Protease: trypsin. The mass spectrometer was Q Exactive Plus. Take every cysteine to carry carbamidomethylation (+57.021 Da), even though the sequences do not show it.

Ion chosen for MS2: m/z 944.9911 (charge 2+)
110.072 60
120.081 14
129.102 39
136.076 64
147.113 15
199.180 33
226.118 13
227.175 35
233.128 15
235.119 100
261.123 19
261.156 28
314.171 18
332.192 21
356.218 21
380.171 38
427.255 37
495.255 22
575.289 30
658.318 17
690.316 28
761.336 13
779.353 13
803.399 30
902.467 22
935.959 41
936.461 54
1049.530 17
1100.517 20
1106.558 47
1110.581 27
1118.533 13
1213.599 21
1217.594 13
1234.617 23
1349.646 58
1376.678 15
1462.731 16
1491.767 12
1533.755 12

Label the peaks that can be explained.
Imm-F 120.081 | a2 199.180 | b2 227.175 | internal-LEA 314.171 | b3 356.218 | b4 427.255 | y5 575.289 | y6 690.316 | y7 803.399 | y8 902.467 | y9 1049.530 | y10 1106.558 | y11-NH3 1217.594 | y11 1234.617 | y12 1349.646 | y13 1462.731 | y14 1533.755

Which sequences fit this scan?
ILEAIDQGFVLDTQGNR (prob. 99%)
Likely interfering peptide: HPYFYAPELLYYANK, 2+, precursor 944.96. Ions: y1 147.113 | b2 235.119 | y2 261.156 | y3 332.192 | y4 495.255 | y5 658.318 | b6 779.353 | y9 1110.581 | b9 1118.533